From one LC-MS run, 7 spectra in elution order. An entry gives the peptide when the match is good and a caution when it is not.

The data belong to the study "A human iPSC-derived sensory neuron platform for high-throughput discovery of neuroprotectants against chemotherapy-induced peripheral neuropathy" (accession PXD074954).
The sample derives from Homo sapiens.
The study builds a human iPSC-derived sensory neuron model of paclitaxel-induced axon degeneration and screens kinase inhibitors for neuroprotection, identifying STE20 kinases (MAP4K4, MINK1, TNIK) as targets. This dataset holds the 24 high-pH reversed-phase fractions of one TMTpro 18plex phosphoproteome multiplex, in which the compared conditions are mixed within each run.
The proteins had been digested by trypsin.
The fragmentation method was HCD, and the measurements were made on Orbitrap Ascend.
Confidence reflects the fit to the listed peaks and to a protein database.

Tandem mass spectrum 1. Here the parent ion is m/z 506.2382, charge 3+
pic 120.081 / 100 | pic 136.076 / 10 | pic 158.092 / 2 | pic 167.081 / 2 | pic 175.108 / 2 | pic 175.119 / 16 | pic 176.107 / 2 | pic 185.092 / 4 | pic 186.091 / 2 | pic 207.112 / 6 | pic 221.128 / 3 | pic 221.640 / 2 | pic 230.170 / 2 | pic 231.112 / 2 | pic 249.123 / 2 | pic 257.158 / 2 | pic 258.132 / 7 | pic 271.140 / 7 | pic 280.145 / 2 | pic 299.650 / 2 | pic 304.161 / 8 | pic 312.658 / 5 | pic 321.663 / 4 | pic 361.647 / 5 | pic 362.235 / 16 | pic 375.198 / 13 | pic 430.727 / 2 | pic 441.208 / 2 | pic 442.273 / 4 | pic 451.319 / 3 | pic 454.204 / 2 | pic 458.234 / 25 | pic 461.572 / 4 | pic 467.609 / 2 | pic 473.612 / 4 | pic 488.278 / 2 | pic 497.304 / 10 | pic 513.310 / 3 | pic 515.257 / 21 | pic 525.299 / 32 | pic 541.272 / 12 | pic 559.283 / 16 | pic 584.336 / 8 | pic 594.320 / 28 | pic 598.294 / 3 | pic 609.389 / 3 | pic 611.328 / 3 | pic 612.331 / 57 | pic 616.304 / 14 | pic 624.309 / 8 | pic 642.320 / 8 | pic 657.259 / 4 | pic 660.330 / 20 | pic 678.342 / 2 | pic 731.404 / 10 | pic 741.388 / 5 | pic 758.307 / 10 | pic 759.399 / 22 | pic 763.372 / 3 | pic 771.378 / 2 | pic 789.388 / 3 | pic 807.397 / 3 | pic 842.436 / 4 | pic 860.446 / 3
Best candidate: [+304.2071]-GYSFTTT[+79.9663]AER
Confidence: 98%
Other candidates: none
Interpreted peaks: 120.081 -> imm. F | 136.076 -> imm. Y | 158.092 -> y1-NH3+ | 175.119 -> y1+ | 221.128 -> FT-CO internal | 231.112 -> FT-H2O internal | 249.123 -> FT internal | 280.145 -> y5-H3PO4++ | 304.161 -> y2+ | 362.235 -> b1+ | 375.198 -> y3+ | 458.234 -> y4-H3PO4+ | 497.304 -> a2+ | 525.299 -> b2+ | 559.283 -> y5-H3PO4+ | 584.336 -> a3+ | 594.320 -> b3-H2O+ | 612.331 -> b3+ | 657.259 -> y5+ | 660.330 -> y6-H3PO4+ | 731.404 -> a4+ | 741.388 -> b4-H2O+ | 758.307 -> y6+ | 759.399 -> b4+ | 807.397 -> y7-H3PO4+ | 842.436 -> b5-H2O+ | 860.446 -> b5+

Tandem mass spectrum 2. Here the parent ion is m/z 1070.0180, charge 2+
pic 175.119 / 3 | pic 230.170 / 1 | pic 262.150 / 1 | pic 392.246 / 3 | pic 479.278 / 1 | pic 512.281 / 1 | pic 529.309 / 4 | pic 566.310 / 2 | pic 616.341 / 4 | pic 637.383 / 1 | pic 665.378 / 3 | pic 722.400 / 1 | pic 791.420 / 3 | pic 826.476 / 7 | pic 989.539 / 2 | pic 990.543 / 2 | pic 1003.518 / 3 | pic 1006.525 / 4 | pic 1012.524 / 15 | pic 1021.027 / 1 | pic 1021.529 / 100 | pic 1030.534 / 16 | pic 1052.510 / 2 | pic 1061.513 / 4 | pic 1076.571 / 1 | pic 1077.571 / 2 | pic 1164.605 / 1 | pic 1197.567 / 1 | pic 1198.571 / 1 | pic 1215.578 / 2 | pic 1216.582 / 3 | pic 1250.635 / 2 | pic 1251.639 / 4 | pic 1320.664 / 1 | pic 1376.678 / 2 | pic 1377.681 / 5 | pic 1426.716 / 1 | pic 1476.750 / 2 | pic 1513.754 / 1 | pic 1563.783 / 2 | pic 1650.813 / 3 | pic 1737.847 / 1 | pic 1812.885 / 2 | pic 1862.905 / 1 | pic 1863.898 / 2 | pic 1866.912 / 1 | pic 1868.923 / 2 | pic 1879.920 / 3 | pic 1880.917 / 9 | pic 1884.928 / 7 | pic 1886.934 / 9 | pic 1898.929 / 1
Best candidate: [+304.2071]-SSSVGS[+79.9663]SSSYPISPAVSR
Confidence: 95%
Other candidates: none
Interpreted peaks: 175.119 -> y1+ | 262.150 -> y2+ | 392.246 -> b1+ | 479.278 -> b2+ | 512.281 -> y5-NH3+ | 529.309 -> y5+ | 566.310 -> b3+ | 616.341 -> y6+ | 637.383 -> a4+ | 665.378 -> b4+ | 722.400 -> b5+ | 791.420 -> b6-H3PO4+ | 826.476 -> y8+ | 989.539 -> y9+ | 990.543 -> y9+ isotope | 1021.027 -> prec-H3PO4++ | 1052.510 -> b9-H3PO4+ | 1061.513 -> prec-NH3++ | 1076.571 -> y10+ | 1215.578 -> b10-H3PO4+ | 1216.582 -> b10-H3PO4+ isotope | 1250.635 -> y12+ | 1376.678 -> y14-H3PO4+

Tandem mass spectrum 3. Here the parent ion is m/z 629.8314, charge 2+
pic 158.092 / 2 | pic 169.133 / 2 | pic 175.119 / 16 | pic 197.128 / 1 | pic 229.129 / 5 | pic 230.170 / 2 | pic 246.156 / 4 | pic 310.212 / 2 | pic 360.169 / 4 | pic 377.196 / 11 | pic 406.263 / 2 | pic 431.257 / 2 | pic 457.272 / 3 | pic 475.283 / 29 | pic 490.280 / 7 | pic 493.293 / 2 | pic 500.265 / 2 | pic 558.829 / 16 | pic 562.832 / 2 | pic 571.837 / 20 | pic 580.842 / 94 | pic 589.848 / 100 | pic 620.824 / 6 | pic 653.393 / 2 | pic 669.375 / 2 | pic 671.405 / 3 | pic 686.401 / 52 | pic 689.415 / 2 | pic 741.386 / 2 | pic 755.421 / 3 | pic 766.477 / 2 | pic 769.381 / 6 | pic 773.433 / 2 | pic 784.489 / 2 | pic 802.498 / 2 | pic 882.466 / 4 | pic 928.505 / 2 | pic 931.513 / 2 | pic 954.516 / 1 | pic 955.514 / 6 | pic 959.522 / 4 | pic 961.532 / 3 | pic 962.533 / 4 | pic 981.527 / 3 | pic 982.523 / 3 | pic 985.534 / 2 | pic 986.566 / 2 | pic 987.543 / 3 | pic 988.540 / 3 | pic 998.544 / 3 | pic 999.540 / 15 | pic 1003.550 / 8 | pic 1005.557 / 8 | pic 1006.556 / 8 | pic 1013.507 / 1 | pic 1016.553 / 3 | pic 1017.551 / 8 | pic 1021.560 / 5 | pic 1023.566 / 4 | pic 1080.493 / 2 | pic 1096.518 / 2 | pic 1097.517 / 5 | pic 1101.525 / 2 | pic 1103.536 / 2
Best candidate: [+304.2071]-TS[+79.9663]PVIMAR
Confidence: 95%
Other candidates: none
Interpreted peaks: 158.092 -> y1-NH3+ | 169.133 -> PV-CO internal | 175.119 -> y1+ | 197.128 -> PV internal | 229.129 -> y2-NH3+ | 246.156 -> y2+ | 310.212 -> PVI internal | 360.169 -> y3-NH3+ | 377.196 -> y3+ | 406.263 -> b1+ | 475.283 -> b2-H3PO4+ | 490.280 -> y4+ | 580.842 -> prec-H3PO4++ | 620.824 -> prec-H2O++ | 669.375 -> y6-NH3+ | 671.405 -> b4-H3PO4+ | 686.401 -> y6+ | 741.386 -> a4+ | 755.421 -> y7-H3PO4+ | 769.381 -> b4+ | 784.489 -> b5-H3PO4+ | 882.466 -> b5+ | 986.566 -> b7-H3PO4+ | 1013.507 -> b6+

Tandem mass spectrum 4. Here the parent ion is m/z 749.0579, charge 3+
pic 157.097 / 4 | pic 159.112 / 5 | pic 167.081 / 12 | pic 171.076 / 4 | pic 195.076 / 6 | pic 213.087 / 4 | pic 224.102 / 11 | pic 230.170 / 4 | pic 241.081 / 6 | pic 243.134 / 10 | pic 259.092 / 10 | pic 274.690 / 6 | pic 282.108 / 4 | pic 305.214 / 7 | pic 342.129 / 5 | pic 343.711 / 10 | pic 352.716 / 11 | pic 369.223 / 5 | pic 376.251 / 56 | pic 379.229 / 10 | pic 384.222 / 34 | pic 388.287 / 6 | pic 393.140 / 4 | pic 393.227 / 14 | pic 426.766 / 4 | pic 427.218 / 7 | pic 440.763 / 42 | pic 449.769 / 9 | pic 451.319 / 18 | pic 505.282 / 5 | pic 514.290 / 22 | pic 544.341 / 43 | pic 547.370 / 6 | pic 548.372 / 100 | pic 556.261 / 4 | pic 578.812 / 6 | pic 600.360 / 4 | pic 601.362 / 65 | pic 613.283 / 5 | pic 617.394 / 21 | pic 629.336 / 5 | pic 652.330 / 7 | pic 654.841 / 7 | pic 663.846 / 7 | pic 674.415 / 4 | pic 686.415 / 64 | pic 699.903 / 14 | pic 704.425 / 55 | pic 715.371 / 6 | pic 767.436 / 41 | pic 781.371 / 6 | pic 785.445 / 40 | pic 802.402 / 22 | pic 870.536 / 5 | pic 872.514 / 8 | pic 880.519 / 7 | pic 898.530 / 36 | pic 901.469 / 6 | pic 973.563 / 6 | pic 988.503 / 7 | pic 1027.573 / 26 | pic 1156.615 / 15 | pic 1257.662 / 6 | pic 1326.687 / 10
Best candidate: [+304.2071]-APAGPSLEETSVSS[+79.9663]PK[+304.2071]
Confidence: 99%
Other candidates: none
Interpreted peaks: 241.081 -> EE-H2O internal | 243.134 -> LE internal | 259.092 -> EE internal | 274.690 -> y2++ | 305.214 -> whole tag | 352.716 -> y4-H3PO4++ | 376.251 -> b1+ | 427.218 -> PSLE internal | 451.319 -> y1+ | 544.341 -> b3+ | 548.372 -> y2+ | 556.261 -> PSLEE internal | 601.362 -> b4+ | 617.394 -> y3-H3PO4+ | 704.425 -> y4-H3PO4+ | 715.371 -> y3+ | 767.436 -> b6-H2O+ | 785.445 -> b6+ | 802.402 -> y4+ | 870.536 -> a7+ | 880.519 -> b7-H2O+ | 898.530 -> b7+ | 901.469 -> y5+ | 988.503 -> y6+ | 1027.573 -> b8+ | 1156.615 -> b9+ | 1257.662 -> b10+ | 1326.687 -> b11-H2O+

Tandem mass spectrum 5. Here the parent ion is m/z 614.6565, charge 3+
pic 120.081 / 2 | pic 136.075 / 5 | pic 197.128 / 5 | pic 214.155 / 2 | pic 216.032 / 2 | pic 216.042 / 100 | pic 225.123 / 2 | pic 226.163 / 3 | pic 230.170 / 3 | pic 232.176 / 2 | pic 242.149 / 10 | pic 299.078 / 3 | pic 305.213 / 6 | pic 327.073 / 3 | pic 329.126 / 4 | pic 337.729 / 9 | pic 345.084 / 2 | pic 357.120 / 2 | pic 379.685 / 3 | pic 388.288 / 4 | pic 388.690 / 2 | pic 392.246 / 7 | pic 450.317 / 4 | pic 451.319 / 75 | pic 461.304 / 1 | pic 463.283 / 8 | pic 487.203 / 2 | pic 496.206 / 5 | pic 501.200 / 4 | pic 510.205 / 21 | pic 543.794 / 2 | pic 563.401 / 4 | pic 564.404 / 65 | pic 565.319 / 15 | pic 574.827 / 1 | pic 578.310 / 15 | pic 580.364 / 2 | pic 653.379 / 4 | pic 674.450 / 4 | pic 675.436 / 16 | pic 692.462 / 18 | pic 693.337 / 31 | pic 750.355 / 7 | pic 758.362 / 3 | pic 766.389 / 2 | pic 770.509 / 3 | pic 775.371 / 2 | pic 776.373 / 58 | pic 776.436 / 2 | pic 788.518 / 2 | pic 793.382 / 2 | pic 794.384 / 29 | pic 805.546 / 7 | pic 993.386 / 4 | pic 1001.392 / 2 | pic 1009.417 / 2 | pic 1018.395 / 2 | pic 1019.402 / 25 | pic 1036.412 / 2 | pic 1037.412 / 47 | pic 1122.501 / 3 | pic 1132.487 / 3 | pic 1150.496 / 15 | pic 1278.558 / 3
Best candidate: [+304.2071]-SADDTY[+79.9663]LQLK[+304.2071]
Confidence: 98%
Other candidates: none
Interpreted peaks: 136.075 -> imm. Y | 214.155 -> LQ-CO internal | 216.042 -> imm. Y(ph) | 226.163 -> y1++ | 242.149 -> LQ internal | 305.213 -> whole tag | 327.073 -> TY[+79.9663]-H2O internal | 329.126 -> Y[+79.9663]L-CO internal | 345.084 -> TY[+79.9663] internal | 357.120 -> Y[+79.9663]L internal | 392.246 -> b1+ | 451.319 -> y1+ | 463.283 -> b2+ | 564.404 -> y2+ | 578.310 -> b3+ | 674.450 -> y3-H2O+ | 675.436 -> y3-NH3+ | 692.462 -> y3+ | 693.337 -> b4+ | 766.389 -> a5+ | 776.373 -> b5-H2O+ | 788.518 -> y4-NH3+ | 794.384 -> b5+ | 805.546 -> y4+ | 1009.417 -> a6+ | 1019.402 -> b6-H2O+ | 1037.412 -> b6+ | 1122.501 -> a7+ | 1132.487 -> b7-H2O+ | 1150.496 -> b7+ | 1278.558 -> b8+

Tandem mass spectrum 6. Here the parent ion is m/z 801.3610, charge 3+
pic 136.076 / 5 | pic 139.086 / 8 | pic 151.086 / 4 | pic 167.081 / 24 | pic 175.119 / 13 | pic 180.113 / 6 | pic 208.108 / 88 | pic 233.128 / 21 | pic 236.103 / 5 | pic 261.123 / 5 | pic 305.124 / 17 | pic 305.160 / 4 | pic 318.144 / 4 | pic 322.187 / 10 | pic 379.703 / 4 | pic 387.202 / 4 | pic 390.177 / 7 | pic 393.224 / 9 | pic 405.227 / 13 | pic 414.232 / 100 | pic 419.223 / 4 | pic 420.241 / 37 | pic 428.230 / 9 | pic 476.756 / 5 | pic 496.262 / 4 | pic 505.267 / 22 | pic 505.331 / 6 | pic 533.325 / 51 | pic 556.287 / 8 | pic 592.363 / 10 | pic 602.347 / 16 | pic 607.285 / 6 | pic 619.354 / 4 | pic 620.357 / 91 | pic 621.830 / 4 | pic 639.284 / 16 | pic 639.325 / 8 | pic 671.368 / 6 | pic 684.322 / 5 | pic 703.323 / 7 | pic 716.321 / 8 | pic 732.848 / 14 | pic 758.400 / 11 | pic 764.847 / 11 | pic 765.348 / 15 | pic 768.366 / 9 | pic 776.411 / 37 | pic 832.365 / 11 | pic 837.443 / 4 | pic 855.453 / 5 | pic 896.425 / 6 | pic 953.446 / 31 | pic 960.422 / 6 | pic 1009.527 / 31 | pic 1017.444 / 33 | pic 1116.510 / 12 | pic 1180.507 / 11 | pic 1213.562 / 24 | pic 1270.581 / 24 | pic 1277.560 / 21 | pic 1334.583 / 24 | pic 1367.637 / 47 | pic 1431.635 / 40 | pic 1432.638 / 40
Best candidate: [+304.2071]-DLSSS[+79.9663]PPGPYGQEM[+15.9949]YAFR
Confidence: 75%
Other candidates: [+304.2071]-DLSS[+79.9663]SPPGPYGQEM[+15.9949]YAFR (prob. 25%)
Same sequence; the site is what is uncertain.
Interpreted peaks for the first candidate: 136.076 -> imm. Y | 175.119 -> y1+ | 233.128 -> PY-CO internal | 261.123 -> PY internal | 305.160 -> y2-NH3+ | 318.144 -> GPY internal | 322.187 -> y2+ | 393.224 -> y3+ | 420.241 -> b1+ | 505.331 -> a2+ | 533.325 -> b2+ | 556.287 -> y4+ | 592.363 -> a3+ | 602.347 -> b3-H2O+ | 607.285 -> y10-CH4SO++ | 620.357 -> b3+ | 639.284 -> y10++ | 639.325 -> y5-CH4SO+ | 684.322 -> y12-CH4SO++ | 703.323 -> y5+ | 716.321 -> y12++ | 732.848 -> y13-CH4SO++ | 764.847 -> y13++ | 765.348 -> y13++ isotope | 768.366 -> y6-CH4SO+ | 776.411 -> b5-H3PO4+ | 832.365 -> y6+ | 896.425 -> y7-CH4SO+ | 953.446 -> y8-CH4SO+ | 960.422 -> y7+ | 1017.444 -> y8+ | 1116.510 -> y9-CH4SO+ | 1180.507 -> y9+ | 1213.562 -> y10-CH4SO+ | 1270.581 -> y11-CH4SO+ | 1277.560 -> y10+ | 1334.583 -> y11+ | 1367.637 -> y12-CH4SO+ | 1431.635 -> y12+ | 1432.638 -> y12+ isotope

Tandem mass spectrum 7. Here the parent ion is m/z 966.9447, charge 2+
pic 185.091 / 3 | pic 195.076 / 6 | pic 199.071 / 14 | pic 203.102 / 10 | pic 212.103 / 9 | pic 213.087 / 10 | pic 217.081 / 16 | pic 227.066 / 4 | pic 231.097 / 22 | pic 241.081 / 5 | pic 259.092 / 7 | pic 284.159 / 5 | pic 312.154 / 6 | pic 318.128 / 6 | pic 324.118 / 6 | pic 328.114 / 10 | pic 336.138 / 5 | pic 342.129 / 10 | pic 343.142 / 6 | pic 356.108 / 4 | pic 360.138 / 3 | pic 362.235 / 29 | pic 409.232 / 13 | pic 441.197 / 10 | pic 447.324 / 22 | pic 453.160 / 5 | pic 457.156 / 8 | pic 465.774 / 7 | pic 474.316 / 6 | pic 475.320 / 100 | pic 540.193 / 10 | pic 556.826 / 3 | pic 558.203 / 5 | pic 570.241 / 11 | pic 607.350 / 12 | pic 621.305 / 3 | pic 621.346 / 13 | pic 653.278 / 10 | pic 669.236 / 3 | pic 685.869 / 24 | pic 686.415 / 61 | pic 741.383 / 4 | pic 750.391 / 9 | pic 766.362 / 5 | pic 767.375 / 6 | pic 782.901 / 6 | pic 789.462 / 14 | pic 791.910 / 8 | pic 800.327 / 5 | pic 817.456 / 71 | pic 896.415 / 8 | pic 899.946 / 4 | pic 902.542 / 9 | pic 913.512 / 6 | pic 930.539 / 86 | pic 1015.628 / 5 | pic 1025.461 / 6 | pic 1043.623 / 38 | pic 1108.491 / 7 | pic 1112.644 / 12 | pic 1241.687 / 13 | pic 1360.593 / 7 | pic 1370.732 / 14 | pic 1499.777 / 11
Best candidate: [+304.2071]-GIPNMLLS[+79.9663]EEETES
Confidence: 99%
Other candidates: none
Interpreted peaks: 203.102 -> ET-CO internal | 212.103 -> PN internal | 213.087 -> ET-H2O internal | 217.081 -> y2-H2O+ | 231.097 -> ET internal | 241.081 -> EE-H2O internal | 259.092 -> EE internal | 318.128 -> y3-H2O+ | 336.138 -> y3+ | 342.129 -> EET-H2O internal | 343.142 -> PNM internal | 360.138 -> EET internal | 362.235 -> b1+ | 447.324 -> a2+ | 475.320 -> b2+ | 686.415 -> b4+ | 789.462 -> a5+ | 817.456 -> b5+ | 902.542 -> a6+ | 913.512 -> b6-NH3+ | 930.539 -> b6+ | 1015.628 -> a7+ | 1043.623 -> b7+ | 1112.644 -> b8-H3PO4+ | 1241.687 -> b9-H3PO4+ | 1360.593 -> y12-H3PO4+ | 1370.732 -> b10-H3PO4+ | 1499.777 -> b11-H3PO4+